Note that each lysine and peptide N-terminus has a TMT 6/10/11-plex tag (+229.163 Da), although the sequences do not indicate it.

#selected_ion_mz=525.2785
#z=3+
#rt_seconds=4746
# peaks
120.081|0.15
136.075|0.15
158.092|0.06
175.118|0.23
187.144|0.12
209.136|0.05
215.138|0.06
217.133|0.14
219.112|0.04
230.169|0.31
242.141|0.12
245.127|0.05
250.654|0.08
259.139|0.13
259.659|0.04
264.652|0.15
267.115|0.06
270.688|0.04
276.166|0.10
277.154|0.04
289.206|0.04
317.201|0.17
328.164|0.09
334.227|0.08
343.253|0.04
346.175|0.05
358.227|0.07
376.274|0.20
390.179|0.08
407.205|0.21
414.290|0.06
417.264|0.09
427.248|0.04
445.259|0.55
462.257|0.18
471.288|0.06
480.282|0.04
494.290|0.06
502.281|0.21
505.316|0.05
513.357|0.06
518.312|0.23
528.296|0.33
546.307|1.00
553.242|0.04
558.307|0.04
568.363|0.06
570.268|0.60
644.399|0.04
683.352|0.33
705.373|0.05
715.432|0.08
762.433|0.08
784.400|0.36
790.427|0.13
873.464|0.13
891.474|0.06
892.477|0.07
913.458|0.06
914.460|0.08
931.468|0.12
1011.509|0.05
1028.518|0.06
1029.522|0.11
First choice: SQTPFTLYMTR, probability 0.99
Modified residues: only the fixed ones; Precursor error: -2.3 ppm; Intensity explained: 74%; Cleavages seen: 10 of 10; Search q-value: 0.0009; Protein's organism: Drosophila melanogaster; Order not shown by the fragments: none
Assignments: 175.118 is y1 | 276.166 is y2 | 407.205 is y3 | 570.268 is y4 | 683.352 is y5 | 784.400 is y6 | 931.468 is y7 | 1028.518 is y8 | 317.201 is b1 | 445.259 is b2 | 546.307 is b3 | 790.427 is b5 | 891.474 is b6 | 158.092 is y1-NH3 | 259.139 is y2-NH3 | 390.179 is y3-NH3 | 553.242 is y4-NH3 | 913.458 is y7-H2O | 427.248 is b2-H2O | 528.296 is b3-H2O | 873.464 is b6-H2O | 289.206 is a1 | 417.264 is a2 | 518.312 is a3 | 762.433 is a5 | 187.144 is internal TL-CO | 215.138 is internal TL | 217.133 is internal PF-CO | 245.127 is internal PF | 277.154 is internal LY | 328.164 is internal TPF-H2O | 346.175 is internal TPF | 120.081 is immonium F | 136.075 is immonium Y | 230.169 is whole tag

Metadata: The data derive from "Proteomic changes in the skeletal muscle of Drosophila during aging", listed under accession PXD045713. The sample under study is from Drosophila melanogaster. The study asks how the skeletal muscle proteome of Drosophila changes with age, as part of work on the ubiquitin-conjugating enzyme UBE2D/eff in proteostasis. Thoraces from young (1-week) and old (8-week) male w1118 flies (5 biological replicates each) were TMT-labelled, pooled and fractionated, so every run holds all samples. The sample: run type: fraction series; strain: w1118; material: thorax (skeletal muscle), male; mixed conditions: age 1 week and 8 weeks; fraction: 4. The peptides result from digestion with trypsin. Mass spectrometer Orbitrap Fusion, fragmentation HCD.